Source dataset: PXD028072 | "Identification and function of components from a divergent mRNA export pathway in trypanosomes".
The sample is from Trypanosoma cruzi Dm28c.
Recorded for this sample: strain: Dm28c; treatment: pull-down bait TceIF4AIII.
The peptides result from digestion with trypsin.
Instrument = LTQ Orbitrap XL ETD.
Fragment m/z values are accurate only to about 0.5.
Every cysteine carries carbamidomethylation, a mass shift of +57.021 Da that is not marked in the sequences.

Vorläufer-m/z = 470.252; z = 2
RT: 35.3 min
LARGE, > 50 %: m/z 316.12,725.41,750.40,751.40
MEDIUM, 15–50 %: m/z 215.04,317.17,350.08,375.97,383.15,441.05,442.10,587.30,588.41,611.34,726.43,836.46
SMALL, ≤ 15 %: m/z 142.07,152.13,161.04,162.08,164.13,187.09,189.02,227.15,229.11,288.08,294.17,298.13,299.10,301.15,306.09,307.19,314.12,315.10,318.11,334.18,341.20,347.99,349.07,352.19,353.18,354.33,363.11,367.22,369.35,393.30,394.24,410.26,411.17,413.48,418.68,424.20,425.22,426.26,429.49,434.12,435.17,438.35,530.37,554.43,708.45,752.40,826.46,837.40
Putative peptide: LTNGLM[+15.9949]FK
Confidence: secure, 99%
Modifications: oxidation on M6 | Elemental formula: C42H70N10O12S | Calculated mass: 938.4895 Da | Source protein: 40S ribosomal protein S5 (TCDM_14216, V5BRX6) | Taxon: Trypanosoma cruzi | Residues whose order the peaks leave open: L5-M6, F7-K8
Fragment annotation: 294.17 (y_2); 554.43 (y_4); 611.34 (y_5); 725.41 (y_6); 826.46 (y_7); 215.04 (b_2); 424.20 (y_3-NH3); 187.09 (a_2); 301.15 (a_3); 726.43 (y_6 13C)